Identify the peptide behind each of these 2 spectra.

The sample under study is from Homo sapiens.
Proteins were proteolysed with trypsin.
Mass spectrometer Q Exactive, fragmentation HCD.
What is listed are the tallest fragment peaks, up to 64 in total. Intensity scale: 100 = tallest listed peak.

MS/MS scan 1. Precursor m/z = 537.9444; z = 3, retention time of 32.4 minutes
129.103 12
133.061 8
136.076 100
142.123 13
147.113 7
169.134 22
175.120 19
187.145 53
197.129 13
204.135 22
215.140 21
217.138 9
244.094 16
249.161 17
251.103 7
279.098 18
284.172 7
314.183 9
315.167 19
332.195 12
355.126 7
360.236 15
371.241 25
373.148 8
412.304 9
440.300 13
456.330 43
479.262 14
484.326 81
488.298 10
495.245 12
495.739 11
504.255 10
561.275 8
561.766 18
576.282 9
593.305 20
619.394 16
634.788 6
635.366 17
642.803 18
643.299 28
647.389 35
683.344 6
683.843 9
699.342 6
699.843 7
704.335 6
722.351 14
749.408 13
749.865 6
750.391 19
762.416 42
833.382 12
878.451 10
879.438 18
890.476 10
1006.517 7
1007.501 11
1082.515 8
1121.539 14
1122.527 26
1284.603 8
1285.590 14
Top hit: ITIYDQENFQGKR (prob. 99%)
Modified residues: none
Monoisotopic mass: 1610.8053 Da
Protein: Beta-crystallin A3 (CRYBA1, P05813)
Residues: 33-45
Fragment matches:
175.120	y1
360.236	y3
488.298	y4
635.366	y5
749.408	y6
878.451	y7
1006.517	y8
1121.539	y9
561.275	y9^2
1284.603	y10
642.803	y10^2
699.342	y11^2
749.865	y12^2
215.140	b2
495.245	y8-17^2
197.129	b2-18
187.145	a2
314.183	internal QGK
136.076	immonium Y
643.299	y10^2+i
699.843	y11^2+i

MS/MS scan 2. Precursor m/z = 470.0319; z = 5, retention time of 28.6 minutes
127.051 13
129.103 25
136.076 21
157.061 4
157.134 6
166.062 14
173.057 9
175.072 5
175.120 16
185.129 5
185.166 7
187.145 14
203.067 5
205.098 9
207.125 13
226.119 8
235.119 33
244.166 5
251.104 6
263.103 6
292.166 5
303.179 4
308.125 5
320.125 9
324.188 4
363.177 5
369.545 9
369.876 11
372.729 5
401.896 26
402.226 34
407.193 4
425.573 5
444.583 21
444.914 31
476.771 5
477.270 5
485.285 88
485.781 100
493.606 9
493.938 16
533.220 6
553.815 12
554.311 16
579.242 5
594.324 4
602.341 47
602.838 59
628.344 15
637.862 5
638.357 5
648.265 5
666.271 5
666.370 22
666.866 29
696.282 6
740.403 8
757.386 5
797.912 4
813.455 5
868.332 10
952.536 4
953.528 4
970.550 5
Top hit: GDYKDSSDFGAPHPQVQSVRR (prob. 99%)
Modified residues: none
Monoisotopic mass: 2345.1149 Da
Protein: Beta-crystallin B2 (CRYBB2, P43320)
Residues: 169-189
Fragment matches:
175.120	y1
372.729	y6^2
485.285	y8^2
553.815	y9^2
369.545	y9^3
602.341	y10^2
401.896	y10^3
637.862	y11^2
425.573	y11^3
666.370	y12^2
444.583	y12^3
493.606	y13^3
173.057	b2
579.242	b5
666.271	b6
868.332	b8
952.536	y8-17
476.771	y8-17^2
648.265	b6-18
308.125	a3
226.119	internal GAP
320.125	internal DFG
363.177	internal HPQ
407.193	internal DYK
136.076	immonium Y
369.876	y9^3+i
402.226	y10^3+i
444.914	y12^3+i
477.270	y8-17^2+i
602.838	y10^2+i
666.866	y12^2+i